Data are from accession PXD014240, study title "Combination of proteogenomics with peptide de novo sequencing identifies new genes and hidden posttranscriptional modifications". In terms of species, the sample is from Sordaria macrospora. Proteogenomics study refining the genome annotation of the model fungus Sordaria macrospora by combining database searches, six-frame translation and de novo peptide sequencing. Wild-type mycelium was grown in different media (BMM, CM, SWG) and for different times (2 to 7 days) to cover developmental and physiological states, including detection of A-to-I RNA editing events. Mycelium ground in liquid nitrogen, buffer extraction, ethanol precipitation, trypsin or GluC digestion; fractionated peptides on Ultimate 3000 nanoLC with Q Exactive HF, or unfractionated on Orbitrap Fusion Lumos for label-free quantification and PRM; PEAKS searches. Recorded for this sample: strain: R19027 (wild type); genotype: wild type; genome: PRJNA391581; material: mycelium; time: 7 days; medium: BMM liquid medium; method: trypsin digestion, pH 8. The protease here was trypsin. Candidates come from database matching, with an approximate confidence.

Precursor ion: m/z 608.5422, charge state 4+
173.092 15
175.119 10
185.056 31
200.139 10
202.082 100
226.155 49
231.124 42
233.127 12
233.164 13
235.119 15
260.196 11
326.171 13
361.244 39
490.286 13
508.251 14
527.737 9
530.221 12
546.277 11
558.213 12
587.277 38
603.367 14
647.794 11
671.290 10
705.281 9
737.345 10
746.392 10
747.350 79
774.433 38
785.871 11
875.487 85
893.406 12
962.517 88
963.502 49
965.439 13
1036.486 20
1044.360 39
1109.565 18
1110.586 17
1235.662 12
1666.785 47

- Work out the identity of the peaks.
  185.056  b2-NH3
202.082  b2
226.155  int(PK)
235.119  int(HP)
260.196  y2
361.244  y3
490.286  y4
558.213  int(HPYC(cam))
603.367  y5
705.281  int(PYC(cam)HF)
747.350  b7-H2O
774.433  y7
875.487  y8
962.517  y9
1666.785  y14

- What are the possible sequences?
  {"SNSNPKHPYC(cam)HFSTGNLETLK": "99%"}

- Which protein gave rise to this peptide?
  Uncharacterized protein (SMACR_12071, A0A8S8ZY69), residues 385 to 405.